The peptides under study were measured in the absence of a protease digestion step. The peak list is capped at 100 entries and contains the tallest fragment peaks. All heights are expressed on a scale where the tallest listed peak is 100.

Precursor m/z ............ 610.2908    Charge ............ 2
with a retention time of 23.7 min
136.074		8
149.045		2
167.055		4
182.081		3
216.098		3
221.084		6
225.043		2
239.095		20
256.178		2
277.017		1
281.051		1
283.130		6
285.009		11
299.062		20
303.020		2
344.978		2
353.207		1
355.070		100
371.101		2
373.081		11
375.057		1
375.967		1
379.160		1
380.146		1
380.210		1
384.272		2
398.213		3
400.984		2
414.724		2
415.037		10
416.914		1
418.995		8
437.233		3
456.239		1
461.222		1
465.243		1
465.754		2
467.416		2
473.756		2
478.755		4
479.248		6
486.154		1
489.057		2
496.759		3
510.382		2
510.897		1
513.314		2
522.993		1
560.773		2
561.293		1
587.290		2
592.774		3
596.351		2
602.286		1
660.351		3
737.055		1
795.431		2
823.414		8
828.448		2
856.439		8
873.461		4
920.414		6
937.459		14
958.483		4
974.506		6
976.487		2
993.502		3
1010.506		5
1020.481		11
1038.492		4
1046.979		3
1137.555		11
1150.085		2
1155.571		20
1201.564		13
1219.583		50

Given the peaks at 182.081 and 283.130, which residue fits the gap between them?
With a residue mass of 101.048, threonine (T) matches the gap of 101.049.

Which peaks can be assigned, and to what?
immonium Y at 136.07; y1 at 182.08; b2 at 256.18; y2 at 283.13; y3-H2O at 379.16; y3-NH3 at 380.15; b3 at 384.27; b4 at 513.31; b5-CH4SO at 596.35; b5 at 660.35; b6 at 823.41; b7-CH4SO at 873.46; b7 at 937.46; b8-CH4SO at 974.51; parent at 1219.58

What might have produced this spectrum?
RVKEM[Oxidation]YNTY (confidence 0.99)

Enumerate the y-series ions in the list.
y1 and y2.